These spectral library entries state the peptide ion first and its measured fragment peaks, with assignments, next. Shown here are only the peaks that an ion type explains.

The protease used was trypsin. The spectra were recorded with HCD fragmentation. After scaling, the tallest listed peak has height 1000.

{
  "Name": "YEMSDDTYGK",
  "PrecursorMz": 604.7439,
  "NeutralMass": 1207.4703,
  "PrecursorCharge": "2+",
  "peak_list": [[84.045, 143, "Imm-E-18"], [84.082, 91, "Imm-K-17"], [88.040, 45, "Imm-D"], [102.056, 98, "Imm-E"], [104.053, 77, "Imm-M"], [129.103, 129, "y1-18"], [130.086, 75, "y1-17"], [136.076, 1000, "Imm-Y"], [147.113, 132, "y1"], [187.108, 167, "y2-17"], [204.134, 124, "y2"], [265.118, 446, "a2"], [293.113, 219, "b2"], [367.198, 106, "y3"], [468.245, 53, "y4"], [583.269, 45, "y5"], [785.325, 107, "y7"], [916.371, 151, "y8"]]
}
Estimated probability: 99%

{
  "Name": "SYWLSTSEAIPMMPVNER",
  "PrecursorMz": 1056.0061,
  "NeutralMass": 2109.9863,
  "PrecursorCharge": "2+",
  "peak_list": [[159.092, 300, "Imm-W"], [175.119, 56, "y1"], [201.123, 22, "internal LS"], [223.107, 50, "a2"], [229.098, 15, "internal PM"], [251.102, 48, "b2"], [288.119, 22, "internal SEA"], [350.150, 32, "internal YW"], [387.202, 25, "internal WLS"], [419.169, 21, "b3-18"], [437.183, 179, "b3"], [550.268, 53, "b4"], [614.328, 191, "y5"], [637.294, 37, "b5"], [720.334, 33, "b6-18"], [745.362, 37, "y6"], [956.438, 33, "y8-17"], [973.459, 1000, "y8"], [1025.450, 33, "b9"], [1086.545, 111, "y9"], [1157.579, 91, "y10"], [1158.587, 95, "y10 M+1"], [1286.621, 60, "y11"], [1287.625, 73, "y11 M+1"], [1373.670, 82, "y12"], [1474.711, 55, "y13"], [1475.714, 59, "y13 M+1"], [1561.729, 134, "y14"], [1674.821, 30, "y15"], [1675.814, 36, "b15-18"]]
}
Estimated probability: 99%

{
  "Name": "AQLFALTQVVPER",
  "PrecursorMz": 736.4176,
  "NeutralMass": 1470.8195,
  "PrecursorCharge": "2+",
  "peak_list": [[102.056, 104, "Imm-E"], [120.081, 498, "Imm-F"], [169.133, 93, "internal VP-28"], [175.119, 344, "y1"], [183.077, 214, "b2-17"], [187.145, 120, "internal LT-28"], [197.129, 97, "internal VP"], [200.103, 1000, "b2"], [215.139, 109, "internal LT"], [230.114, 86, "internal TQ"], [242.150, 72, "internal QL"], [261.160, 99, "internal LF"], [313.187, 287, "b3"], [332.197, 135, "internal LFA"], [384.186, 104, "y3-17"], [401.215, 600, "y3"], [500.284, 185, "y4"], [599.353, 121, "y5"], [727.412, 166, "y6"], [828.455, 382, "y7"], [941.543, 282, "y8"], [1012.581, 374, "y9"], [1159.648, 343, "y10"], [1272.729, 281, "y11"]]
}
Estimated probability: 99%